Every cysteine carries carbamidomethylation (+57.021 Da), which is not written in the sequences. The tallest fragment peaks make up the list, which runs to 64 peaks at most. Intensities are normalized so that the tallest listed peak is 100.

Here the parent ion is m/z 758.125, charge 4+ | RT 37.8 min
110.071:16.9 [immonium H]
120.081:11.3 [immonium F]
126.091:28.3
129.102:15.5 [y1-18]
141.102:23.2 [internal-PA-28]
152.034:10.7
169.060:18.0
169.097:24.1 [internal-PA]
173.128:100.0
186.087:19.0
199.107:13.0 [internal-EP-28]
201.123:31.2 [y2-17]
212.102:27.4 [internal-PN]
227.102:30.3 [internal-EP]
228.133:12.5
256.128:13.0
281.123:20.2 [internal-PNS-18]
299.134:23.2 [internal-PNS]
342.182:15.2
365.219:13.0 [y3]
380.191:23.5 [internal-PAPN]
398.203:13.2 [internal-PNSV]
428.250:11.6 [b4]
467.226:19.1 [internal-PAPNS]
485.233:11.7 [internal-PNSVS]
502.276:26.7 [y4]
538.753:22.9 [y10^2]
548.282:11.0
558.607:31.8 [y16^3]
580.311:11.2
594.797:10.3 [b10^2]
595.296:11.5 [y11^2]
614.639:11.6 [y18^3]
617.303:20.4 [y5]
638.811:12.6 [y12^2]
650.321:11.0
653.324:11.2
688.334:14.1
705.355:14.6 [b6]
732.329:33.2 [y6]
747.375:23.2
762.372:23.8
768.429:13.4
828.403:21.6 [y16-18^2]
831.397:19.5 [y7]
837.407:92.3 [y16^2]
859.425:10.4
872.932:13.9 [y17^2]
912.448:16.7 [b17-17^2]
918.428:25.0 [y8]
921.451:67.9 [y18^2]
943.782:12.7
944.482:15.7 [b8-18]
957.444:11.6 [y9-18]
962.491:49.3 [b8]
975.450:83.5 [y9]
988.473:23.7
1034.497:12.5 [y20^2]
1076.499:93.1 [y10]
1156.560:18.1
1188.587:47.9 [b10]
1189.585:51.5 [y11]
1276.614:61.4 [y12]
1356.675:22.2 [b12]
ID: (ac)-SLGKNYKEPEPAPNSVSITGSVDDHFAK
Posterior probability: 99%
Lower-ranked matches: n/a
Modified residues: acetylation on the N-terminus
Chemical formula: C133H205N35O46
Calculated monoisotopic mass: 3028.4778 Da
Taxon: Homo sapiens
Observed mass: 3028.471 Da
Stretches of unproven order: S1-K4, N5-Y6, K7-E8, P9-E10, P13-V16, F26-K28

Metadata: Origin (species): Homo sapiens. The peptides result from digestion with trypsin. Fragmented using HCD.